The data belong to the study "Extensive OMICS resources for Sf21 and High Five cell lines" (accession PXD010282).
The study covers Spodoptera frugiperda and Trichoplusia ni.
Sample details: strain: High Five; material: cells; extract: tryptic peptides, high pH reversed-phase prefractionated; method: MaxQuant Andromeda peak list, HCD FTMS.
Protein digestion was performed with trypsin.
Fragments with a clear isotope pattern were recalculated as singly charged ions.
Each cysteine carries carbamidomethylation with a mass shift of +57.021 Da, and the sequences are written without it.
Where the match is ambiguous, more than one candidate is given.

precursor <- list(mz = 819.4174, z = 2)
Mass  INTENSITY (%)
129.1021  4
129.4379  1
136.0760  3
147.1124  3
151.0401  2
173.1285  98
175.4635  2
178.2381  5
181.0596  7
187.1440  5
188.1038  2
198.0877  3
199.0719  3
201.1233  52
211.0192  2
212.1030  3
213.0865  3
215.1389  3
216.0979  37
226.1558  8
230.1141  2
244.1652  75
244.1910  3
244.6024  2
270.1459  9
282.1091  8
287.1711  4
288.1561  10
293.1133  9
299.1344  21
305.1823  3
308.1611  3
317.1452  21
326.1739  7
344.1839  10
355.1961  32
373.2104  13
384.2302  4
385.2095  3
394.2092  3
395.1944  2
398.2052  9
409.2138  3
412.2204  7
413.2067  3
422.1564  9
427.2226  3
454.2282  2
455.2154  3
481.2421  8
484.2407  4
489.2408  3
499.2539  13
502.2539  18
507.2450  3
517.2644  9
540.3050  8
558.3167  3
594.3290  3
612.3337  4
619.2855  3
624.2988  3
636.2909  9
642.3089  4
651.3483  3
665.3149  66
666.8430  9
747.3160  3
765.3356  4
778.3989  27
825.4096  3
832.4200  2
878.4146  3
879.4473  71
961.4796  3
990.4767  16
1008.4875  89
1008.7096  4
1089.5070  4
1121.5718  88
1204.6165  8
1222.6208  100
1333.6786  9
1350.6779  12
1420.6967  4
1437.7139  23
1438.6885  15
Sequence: SLSQTLETIYEEPK (99%)
Mass error: +0.4 ppm | Explained intensity: 85% | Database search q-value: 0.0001 | Observed mass: 1636.820 Da
Annotated peaks:
- 129.10: y1-18
- 136.08: immonium Y
- 147.11: y1
- 173.13: a2
- 187.14: int(TL-28)
- 188.10: int(SQ-28)
- 198.09: int(SQ-18)
- 201.12: b2
- 212.10: int(QT-18)
- 215.14: int(TL)
- 216.10: int(SQ)
- 226.16: y2-18
- 230.11: int(QT)
- 244.17: y2
- 270.15: b3-18
- 288.16: b3
- 293.11: int(YE)
- 299.13: int(SQT-18)
- 317.15: int(SQT)
- 326.17: int(TLE-18)
- 344.18: int(TLE)
- 355.20: y3-18
- 373.21: y3
- 398.21: b4-18
- 422.16: int(YEE)
- 484.24: y4-18
- 499.25: b5-18
- 502.25: y4
- 507.25: int(ETIY)
- 517.26: b5
- 612.33: b6-18
- 665.31: y5
- 666.84: y11-18(2+)
- 778.40: y6
- 879.45: y7
- 990.48: y8-18
- 1008.49: y8
- 1121.57: y9
- 1204.62: y10-18
- 1222.62: y10
- 1350.68: y11
- 1420.70: y12-17
- 1437.71: y12